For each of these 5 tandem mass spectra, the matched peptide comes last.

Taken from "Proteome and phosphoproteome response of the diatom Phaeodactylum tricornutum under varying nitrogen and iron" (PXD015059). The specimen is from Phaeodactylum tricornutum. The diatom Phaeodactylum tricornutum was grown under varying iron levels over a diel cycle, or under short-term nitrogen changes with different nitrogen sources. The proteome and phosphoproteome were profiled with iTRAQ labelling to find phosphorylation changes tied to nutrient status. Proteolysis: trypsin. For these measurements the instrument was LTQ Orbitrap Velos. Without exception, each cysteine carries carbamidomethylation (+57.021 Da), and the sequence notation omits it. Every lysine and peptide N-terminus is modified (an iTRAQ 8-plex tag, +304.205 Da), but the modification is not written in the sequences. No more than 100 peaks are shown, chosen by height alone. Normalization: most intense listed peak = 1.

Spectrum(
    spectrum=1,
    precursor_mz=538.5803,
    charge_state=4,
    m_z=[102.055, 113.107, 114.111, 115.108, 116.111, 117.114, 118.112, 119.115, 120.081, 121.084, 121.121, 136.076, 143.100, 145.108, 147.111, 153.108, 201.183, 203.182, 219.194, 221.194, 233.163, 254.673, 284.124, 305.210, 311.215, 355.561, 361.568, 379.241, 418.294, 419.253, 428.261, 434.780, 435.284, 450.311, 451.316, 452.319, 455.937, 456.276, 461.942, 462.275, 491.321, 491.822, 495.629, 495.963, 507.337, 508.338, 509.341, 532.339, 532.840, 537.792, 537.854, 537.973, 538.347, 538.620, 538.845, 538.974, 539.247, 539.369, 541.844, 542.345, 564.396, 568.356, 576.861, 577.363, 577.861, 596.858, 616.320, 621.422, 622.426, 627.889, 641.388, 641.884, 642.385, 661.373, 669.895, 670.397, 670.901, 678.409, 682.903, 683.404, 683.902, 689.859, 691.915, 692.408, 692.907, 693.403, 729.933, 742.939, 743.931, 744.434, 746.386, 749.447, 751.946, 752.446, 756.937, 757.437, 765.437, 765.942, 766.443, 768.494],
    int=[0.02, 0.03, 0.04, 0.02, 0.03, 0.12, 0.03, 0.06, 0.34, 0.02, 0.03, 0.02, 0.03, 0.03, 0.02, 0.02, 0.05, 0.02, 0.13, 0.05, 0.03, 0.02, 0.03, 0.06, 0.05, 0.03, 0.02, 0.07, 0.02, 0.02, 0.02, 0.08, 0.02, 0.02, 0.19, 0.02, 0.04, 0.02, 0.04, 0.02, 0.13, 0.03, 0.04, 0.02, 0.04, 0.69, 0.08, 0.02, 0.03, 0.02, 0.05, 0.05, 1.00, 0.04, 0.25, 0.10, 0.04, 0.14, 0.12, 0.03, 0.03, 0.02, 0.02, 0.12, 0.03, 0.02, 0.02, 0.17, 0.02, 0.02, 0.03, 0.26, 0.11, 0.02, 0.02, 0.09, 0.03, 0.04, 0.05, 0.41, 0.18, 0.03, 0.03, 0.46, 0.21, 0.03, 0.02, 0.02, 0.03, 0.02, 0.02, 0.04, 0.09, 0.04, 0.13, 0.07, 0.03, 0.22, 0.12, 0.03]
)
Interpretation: MKLTAETFLGK
Assignment confidence: secure
Runners-up: nothing close
Mods: only the fixed ones
Theoretical neutral mass: 2150.2901 Da
Organism: Phaeodactylum tricornutum
Measured neutral mass: 2150.292 Da
Fragment matches:
m/z 102.055: Imm-E
m/z 113.107: reporter
m/z 114.111: reporter
m/z 115.108: reporter
m/z 116.111: reporter
m/z 117.114: reporter
m/z 118.112: reporter
m/z 119.115: reporter
m/z 121.121: reporter
m/z 254.673: y2^2+
m/z 305.210: cleaved tag
m/z 311.215: y3^2+
m/z 434.780: b2^2+
m/z 435.284: b2^2+ isotope
m/z 451.316: y1
m/z 452.319: y1 isotope
m/z 491.321: b3^2+
m/z 491.822: b3^2+ isotope
m/z 508.338: y2
m/z 509.341: y2 isotope
m/z 532.840: b4-H2O^2+
m/z 541.844: b4^2+
m/z 542.345: b4^2+ isotope
m/z 568.356: b5-H2O^2+
m/z 577.363: b5^2+
m/z 577.861: b5^2+ isotope
m/z 621.422: y3
m/z 622.426: y3 isotope
m/z 641.884: b6^2+
m/z 642.385: b6^2+ isotope
m/z 683.404: b7-H2O^2+
m/z 683.902: b7-H2O^2+ isotope
m/z 692.408: b7^2+
m/z 692.907: b7^2+ isotope
m/z 693.403: b7^2+ 2nd isotope
m/z 756.937: b8-H2O^2+
m/z 757.437: b8-H2O^2+ isotope
m/z 765.942: b8^2+
m/z 766.443: b8^2+ isotope
m/z 768.494: y4

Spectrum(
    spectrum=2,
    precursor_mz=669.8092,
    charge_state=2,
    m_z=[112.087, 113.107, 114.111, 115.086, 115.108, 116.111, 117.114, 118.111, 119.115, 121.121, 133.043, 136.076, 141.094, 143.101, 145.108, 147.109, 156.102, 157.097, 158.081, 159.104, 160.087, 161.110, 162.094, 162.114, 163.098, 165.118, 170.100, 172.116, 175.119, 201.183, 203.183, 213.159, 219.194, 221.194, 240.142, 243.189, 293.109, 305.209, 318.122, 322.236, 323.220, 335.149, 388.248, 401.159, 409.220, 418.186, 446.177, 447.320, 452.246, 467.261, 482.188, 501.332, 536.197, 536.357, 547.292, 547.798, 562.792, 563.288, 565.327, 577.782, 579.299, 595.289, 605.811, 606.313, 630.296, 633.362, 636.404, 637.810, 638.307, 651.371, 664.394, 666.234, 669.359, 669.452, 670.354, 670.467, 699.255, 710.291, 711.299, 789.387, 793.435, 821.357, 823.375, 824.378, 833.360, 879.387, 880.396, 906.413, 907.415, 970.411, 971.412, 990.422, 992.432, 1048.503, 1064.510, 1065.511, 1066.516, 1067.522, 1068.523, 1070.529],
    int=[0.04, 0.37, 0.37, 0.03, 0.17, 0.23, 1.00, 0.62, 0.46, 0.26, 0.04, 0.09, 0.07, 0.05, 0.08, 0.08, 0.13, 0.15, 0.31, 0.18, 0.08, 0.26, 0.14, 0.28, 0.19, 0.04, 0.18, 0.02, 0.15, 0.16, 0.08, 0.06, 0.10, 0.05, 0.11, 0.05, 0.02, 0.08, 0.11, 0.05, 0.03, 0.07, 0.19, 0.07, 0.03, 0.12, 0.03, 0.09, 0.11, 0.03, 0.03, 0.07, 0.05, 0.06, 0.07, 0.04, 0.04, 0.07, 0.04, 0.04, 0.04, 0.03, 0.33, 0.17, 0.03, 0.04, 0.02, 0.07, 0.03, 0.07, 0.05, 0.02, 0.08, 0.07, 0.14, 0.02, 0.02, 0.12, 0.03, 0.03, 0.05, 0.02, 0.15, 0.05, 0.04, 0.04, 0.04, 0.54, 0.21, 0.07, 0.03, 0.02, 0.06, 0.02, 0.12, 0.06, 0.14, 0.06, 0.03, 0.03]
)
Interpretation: M(+15.99)IYEM(+15.99)CR
Assignment confidence: probable
Runners-up: nothing close
Mods: oxidation on M1 and oxidation on M5
Theoretical neutral mass: 1337.6085 Da
Organism: Phaeodactylum tricornutum
Measured neutral mass: 1337.604 Da
Fragment matches:
m/z 112.087: Imm-R-NH3
m/z 113.107: reporter
m/z 114.111: reporter
m/z 115.108: reporter
m/z 116.111: reporter
m/z 117.114: reporter
m/z 118.111: reporter
m/z 119.115: reporter
m/z 121.121: reporter
m/z 133.043: Imm-C(cam)
m/z 136.076: Imm-Y
m/z 175.119: y1
m/z 305.209: cleaved tag
m/z 318.122: y2-NH3
m/z 335.149: y2
m/z 418.186: y3-CH4SO
m/z 452.246: b1
m/z 482.188: y3
m/z 501.332: b2-CH4SO
m/z 565.327: b2
m/z 637.810: prec-CH4SO^2+
m/z 638.307: prec-CH4SO^2+ isotope
m/z 664.394: b3-CH4SO
m/z 710.291: y5-CH4SO
m/z 711.299: y5-CH4SO isotope
m/z 793.435: b4-CH4SO
m/z 823.375: y6-CH4SO
m/z 824.378: y6-CH4SO isotope

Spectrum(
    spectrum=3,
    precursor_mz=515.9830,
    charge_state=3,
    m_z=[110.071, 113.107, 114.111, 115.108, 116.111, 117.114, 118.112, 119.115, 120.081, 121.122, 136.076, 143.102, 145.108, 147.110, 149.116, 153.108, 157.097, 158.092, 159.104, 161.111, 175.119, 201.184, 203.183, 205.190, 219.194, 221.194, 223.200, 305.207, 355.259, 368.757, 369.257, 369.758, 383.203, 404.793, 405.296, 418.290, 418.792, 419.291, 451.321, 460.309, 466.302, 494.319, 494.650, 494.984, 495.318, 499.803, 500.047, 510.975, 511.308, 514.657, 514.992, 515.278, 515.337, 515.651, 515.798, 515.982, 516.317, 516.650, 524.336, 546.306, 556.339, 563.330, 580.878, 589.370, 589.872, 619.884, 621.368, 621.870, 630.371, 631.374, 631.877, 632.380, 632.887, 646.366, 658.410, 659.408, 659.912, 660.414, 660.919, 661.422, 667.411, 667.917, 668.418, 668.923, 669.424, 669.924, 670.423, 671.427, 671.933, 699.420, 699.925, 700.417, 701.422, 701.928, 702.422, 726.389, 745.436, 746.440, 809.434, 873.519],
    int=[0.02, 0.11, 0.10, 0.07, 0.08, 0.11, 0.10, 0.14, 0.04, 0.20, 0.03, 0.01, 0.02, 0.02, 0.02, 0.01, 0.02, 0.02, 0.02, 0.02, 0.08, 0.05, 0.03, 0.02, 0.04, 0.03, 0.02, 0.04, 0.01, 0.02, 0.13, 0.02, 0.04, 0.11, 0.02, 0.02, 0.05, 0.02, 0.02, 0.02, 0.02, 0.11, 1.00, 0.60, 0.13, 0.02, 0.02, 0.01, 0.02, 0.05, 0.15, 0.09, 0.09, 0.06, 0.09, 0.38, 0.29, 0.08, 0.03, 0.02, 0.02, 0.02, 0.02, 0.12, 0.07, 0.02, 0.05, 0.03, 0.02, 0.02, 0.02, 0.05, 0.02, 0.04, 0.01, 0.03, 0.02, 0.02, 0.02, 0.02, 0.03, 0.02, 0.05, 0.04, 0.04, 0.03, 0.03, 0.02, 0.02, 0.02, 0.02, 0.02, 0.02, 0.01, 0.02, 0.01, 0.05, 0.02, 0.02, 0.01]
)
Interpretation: KVM(+15.99)QLFR
Assignment confidence: probable
Runners-up: nothing close
Mods: oxidation on M3
Theoretical neutral mass: 1544.9322 Da
Organism: Phaeodactylum tricornutum
Measured neutral mass: 1544.927 Da
Fragment matches:
m/z 113.107: reporter
m/z 114.111: reporter
m/z 115.108: reporter
m/z 116.111: reporter
m/z 117.114: reporter
m/z 118.112: reporter
m/z 119.115: reporter
m/z 121.122: reporter
m/z 158.092: y1-NH3
m/z 175.119: y1
m/z 369.257: b1^2+
m/z 369.758: b1^2+ isotope
m/z 418.792: b2^2+
m/z 419.291: b2^2+ isotope
m/z 494.650: prec-CH4SO^3+
m/z 494.984: prec-CH4SO^3+ isotope
m/z 495.318: prec-CH4SO^3+ 2nd isotope
m/z 515.982: prec^3+
m/z 516.317: prec^3+ isotope
m/z 516.650: prec^3+ 2nd isotope
m/z 546.306: y4-NH3
m/z 556.339: b4^2+
m/z 563.330: y4
m/z 646.366: y5-CH4SO
m/z 745.436: y6-CH4SO
m/z 746.440: y6-CH4SO isotope
m/z 809.434: y6

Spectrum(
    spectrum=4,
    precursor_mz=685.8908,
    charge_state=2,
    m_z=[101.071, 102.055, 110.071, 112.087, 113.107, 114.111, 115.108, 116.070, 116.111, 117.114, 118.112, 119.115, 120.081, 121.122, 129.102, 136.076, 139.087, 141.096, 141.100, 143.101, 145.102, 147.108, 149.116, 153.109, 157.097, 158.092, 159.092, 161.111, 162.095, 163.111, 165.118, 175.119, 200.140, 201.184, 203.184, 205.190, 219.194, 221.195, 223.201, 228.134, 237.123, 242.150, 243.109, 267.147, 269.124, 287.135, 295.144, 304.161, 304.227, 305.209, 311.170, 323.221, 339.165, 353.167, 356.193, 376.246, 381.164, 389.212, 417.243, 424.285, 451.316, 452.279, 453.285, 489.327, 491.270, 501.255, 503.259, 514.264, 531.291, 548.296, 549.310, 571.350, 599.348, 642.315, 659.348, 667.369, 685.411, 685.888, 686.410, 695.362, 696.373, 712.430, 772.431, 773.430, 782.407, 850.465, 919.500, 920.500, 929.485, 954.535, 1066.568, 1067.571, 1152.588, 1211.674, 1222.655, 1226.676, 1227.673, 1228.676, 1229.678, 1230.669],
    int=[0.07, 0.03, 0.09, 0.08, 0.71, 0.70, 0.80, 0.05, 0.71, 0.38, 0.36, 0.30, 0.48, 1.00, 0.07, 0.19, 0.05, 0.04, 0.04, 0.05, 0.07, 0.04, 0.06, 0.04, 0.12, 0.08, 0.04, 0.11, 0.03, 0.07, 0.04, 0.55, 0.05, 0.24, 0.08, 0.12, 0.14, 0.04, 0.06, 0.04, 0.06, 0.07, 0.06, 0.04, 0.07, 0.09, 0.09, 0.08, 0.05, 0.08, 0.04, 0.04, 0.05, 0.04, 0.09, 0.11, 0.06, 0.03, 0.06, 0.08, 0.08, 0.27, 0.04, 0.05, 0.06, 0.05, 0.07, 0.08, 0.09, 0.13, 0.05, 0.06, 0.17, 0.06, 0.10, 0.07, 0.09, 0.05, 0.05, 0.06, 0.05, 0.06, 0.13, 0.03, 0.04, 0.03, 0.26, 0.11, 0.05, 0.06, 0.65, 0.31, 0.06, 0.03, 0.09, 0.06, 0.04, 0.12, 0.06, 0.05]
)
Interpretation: FFLQNIER
Assignment confidence: secure
Runners-up: nothing close
Mods: only the fixed ones
Theoretical neutral mass: 1369.7661 Da
Organism: Phaeodactylum tricornutum
Measured neutral mass: 1369.767 Da
Fragment matches:
m/z 101.071: Imm-Q
m/z 102.055: Imm-E
m/z 112.087: Imm-R-NH3
m/z 113.107: reporter
m/z 114.111: reporter
m/z 115.108: reporter
m/z 116.111: reporter
m/z 117.114: reporter
m/z 118.112: reporter
m/z 119.115: reporter
m/z 121.122: reporter
m/z 158.092: y1-NH3
m/z 175.119: y1
m/z 287.135: y2-NH3
m/z 304.161: y2
m/z 356.193: LQN internal
m/z 417.243: y3
m/z 424.285: a1
m/z 452.279: b1
m/z 453.285: b1 isotope
m/z 503.259: FLQN internal
m/z 514.264: y4-NH3
m/z 531.291: y4
m/z 571.350: a2
m/z 599.348: b2
m/z 642.315: y5-NH3
m/z 659.348: y5
m/z 685.888: prec^2+
m/z 712.430: b3
m/z 772.431: y6
m/z 773.430: y6 isotope
m/z 919.500: y7
m/z 920.500: y7 isotope
m/z 954.535: b5

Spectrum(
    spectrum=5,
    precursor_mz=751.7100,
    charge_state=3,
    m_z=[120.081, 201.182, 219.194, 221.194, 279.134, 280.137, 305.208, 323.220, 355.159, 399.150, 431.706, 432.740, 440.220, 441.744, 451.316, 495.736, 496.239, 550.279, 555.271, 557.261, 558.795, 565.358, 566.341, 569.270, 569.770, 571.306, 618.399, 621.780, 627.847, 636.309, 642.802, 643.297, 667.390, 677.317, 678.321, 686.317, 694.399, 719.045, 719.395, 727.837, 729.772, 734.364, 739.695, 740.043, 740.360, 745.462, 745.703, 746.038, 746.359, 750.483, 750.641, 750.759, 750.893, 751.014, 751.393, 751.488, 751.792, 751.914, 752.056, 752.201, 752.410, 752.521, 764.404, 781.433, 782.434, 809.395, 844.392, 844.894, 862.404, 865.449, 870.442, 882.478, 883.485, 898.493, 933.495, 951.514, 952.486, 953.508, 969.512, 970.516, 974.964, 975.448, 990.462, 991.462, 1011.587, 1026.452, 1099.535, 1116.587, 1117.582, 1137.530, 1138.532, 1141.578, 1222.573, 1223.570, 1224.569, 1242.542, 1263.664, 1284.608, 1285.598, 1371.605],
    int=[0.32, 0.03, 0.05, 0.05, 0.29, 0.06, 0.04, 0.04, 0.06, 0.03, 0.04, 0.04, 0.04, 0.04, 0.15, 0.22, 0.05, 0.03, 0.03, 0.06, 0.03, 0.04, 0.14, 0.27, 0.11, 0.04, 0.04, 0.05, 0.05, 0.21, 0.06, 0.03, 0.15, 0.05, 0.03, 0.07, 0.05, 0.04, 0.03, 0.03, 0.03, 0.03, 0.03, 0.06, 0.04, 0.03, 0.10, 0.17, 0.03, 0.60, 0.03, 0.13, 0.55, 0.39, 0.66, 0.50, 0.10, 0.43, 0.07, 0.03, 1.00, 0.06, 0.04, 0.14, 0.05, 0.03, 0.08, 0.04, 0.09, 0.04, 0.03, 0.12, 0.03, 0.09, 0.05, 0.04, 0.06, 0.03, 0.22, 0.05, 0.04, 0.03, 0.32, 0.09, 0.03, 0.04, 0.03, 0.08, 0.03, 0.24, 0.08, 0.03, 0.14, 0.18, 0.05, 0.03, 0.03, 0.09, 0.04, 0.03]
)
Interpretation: DSEPEQFFSTNTDK
Assignment confidence: secure
Runners-up: nothing close
Mods: only the fixed ones
Theoretical neutral mass: 2252.1058 Da
Organism: Phaeodactylum tricornutum
Measured neutral mass: 2252.108 Da
Fragment matches:
m/z 355.159: PEQ internal
m/z 432.740: y5-H2O^2+
m/z 441.744: y5^2+
m/z 451.316: y1
m/z 550.279: y7-NH3^2+
m/z 558.795: y7^2+
m/z 566.341: y2
m/z 636.309: b3
m/z 667.390: y3
m/z 745.703: prec-H2O^3+
m/z 746.038: prec-NH3^3+
m/z 764.404: y4-NH3
m/z 781.433: y4
m/z 782.434: y4 isotope
m/z 809.395: y11^2+
m/z 844.392: b5-H2O
m/z 862.404: b5
m/z 865.449: y5-NH3
m/z 882.478: y5
m/z 883.485: y5 isotope
m/z 952.486: y6-NH3
m/z 969.512: y6
m/z 970.516: y6 isotope
m/z 990.462: b6
m/z 991.462: b6 isotope
m/z 1116.587: y7
m/z 1117.582: y7 isotope
m/z 1137.530: b7
m/z 1138.532: b7 isotope
m/z 1284.608: b8